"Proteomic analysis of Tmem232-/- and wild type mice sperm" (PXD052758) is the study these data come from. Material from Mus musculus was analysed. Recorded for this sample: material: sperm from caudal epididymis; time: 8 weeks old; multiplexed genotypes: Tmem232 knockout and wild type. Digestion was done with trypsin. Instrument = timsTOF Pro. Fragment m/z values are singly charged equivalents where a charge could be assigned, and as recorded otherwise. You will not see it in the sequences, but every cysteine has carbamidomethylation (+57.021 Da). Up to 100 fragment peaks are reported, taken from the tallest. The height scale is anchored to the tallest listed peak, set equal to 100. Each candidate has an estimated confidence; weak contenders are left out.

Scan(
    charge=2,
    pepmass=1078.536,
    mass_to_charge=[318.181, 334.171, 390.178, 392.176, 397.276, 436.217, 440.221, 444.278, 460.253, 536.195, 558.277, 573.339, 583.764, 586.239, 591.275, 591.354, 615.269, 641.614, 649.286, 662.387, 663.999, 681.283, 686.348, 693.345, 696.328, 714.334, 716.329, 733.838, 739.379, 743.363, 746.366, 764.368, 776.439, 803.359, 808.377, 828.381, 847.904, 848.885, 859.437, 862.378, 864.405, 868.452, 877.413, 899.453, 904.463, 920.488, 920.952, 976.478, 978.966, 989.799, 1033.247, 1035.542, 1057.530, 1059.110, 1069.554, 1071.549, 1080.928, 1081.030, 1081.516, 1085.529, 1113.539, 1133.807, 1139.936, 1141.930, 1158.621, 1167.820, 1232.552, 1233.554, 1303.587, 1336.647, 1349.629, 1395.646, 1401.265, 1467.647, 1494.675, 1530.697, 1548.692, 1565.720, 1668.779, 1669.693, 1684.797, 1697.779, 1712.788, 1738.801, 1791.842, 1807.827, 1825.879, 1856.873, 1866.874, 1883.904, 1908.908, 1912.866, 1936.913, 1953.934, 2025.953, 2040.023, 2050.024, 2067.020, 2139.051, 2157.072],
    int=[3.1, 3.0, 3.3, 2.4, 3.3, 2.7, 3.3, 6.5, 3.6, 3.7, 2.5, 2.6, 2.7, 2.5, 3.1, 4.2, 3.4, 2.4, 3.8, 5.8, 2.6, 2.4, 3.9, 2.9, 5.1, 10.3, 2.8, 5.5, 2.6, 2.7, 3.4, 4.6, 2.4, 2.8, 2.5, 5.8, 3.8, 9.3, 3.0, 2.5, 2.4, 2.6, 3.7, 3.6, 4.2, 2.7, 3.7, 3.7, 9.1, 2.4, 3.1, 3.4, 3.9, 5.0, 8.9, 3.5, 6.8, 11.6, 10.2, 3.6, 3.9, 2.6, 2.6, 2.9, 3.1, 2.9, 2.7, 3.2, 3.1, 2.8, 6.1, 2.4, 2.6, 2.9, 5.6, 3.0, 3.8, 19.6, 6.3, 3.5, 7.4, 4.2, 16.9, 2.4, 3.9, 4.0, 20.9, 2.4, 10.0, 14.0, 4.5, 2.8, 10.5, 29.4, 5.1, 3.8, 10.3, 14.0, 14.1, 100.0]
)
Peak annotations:
444.28 → y5
591.35 → y6 +F
662.39 → y7 +A
615.27 → b5
714.33 → b6 +V
828.38 → b7 +N
1232.55 → b10 +FQE
1494.68 → b12 +YV
1565.72 → b13 +A
1712.79 → b14 +F
1825.88 → b15 +L
1953.93 → b17 +GA
2067.02 → b18 +L
1035.54 → y10-18
696.33 → b6-18
1548.69 → b13-17
847.90 → b14-18(2+)
1936.91 → b17-17
686.35 → a6
1684.80 → a14
318.18 → int. VAF
390.18 → int. NFQ
1233.55 → b10 isotope
Possible sequences:
  NKDQEVNFQEYVAFLGALA | 99%
Formula: C98H146N24O31 | Monoisotopic mass: 2155.0586 Da | Explained intensity: 31% | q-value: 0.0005 | From protein: Protein S100-A6 (S100a6, P14069) | Species: Mus musculus | Observed mass: 2155.057 Da | Termini: one end was not made by the enzyme | Order not fixed by the main ion series: N1-E5, F8-E10, Y11-V12, G16-A17